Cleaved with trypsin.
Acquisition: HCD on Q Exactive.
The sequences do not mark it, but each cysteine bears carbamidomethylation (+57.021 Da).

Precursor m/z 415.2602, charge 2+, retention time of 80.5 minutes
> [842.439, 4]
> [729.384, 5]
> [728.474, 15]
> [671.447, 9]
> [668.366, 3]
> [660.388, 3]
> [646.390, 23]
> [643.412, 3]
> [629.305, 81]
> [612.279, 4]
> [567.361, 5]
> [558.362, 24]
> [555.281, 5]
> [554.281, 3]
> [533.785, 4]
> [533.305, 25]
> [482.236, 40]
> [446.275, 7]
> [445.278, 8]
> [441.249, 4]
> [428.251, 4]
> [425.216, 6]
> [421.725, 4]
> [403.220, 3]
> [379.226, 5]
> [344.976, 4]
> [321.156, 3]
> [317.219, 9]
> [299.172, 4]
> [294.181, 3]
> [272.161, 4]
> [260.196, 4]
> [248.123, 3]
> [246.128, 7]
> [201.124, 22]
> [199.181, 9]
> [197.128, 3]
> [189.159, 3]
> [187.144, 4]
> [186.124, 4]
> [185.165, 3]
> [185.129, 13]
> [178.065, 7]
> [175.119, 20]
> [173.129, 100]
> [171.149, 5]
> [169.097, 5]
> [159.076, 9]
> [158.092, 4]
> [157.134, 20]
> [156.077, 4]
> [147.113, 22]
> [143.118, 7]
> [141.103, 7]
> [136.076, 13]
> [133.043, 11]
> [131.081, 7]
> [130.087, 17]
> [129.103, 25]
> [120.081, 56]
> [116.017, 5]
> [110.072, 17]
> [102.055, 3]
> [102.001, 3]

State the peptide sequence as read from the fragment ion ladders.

Converting the precursor at m/z 415.2602 (2+) to neutral mass gives 828.506 Da.

y ladder, read from the C-terminal end, beginning with water plus a proton (19.018):
y1 147.113: +128.095 = K
y2 260.196: +113.083 = L/I
y3 317.219: +57.023 = G
y4 445.278: +128.059 = Q
y5 558.362: +113.084 = L/I
y6 671.447: +113.085 = L/I
y7 728.474: +57.027 = G
Beyond the last y ion, up to the whole peptide (MH+): 101.04 = T

Reading the b ions from the N-terminus, with a proton (1.007) as the start:
b2 159.076: +158.069 = a gap, perhaps A + S, or G + T
b3 272.161: +113.085 = L/I

Sequence matched: TGIIQGLK (theoretical mass 828.507 Da). The masses do not tell L from I, so that choice is not read from the ladders.

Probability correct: 99%
Fragment assignments: 129.103: y1-H2O, 130.087: y1-NH3, 131.081: a2, 147.113: y1, 159.076: b2, 260.196: y2, 272.161: b3, 317.219: y3, 428.251: y4-NH3, 445.278: y4, 558.362: y5, 671.447: y6, 728.474: y7